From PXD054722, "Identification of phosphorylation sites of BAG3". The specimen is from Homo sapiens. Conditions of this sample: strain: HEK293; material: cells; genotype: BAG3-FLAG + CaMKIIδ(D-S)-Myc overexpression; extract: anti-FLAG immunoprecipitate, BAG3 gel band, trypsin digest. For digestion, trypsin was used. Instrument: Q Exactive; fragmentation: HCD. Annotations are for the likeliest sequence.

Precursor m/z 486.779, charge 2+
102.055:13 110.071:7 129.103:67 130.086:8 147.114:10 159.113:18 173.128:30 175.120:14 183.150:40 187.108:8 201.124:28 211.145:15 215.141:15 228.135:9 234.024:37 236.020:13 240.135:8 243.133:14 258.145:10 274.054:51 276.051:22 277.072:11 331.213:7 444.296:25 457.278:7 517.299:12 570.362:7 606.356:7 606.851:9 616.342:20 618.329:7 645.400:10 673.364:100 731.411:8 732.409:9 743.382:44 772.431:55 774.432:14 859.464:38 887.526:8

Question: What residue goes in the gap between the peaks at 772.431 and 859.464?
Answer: The two peaks differ by 87.033; this matches serine (S), residue mass 87.032.

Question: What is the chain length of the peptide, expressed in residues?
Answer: Peptide length = 10 residues.

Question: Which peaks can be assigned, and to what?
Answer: y1+ +R = 175.120, y3+ +GV = 331.213, y4+ +I = 444.296, y6+ +GD = 616.342, y7+ +G = 673.364, y8+ +V = 772.431, y9+ +S = 859.464, b2+ +LS = 201.124, a2+ = 173.128

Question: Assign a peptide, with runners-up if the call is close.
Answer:
  LSVGGDIGVR | 99%

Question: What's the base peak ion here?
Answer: m/z 673.364 represents y7+, namely the last 7 residues (GGDIGVR), charge 1+.

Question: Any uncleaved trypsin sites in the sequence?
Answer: None present.

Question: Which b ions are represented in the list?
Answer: b2.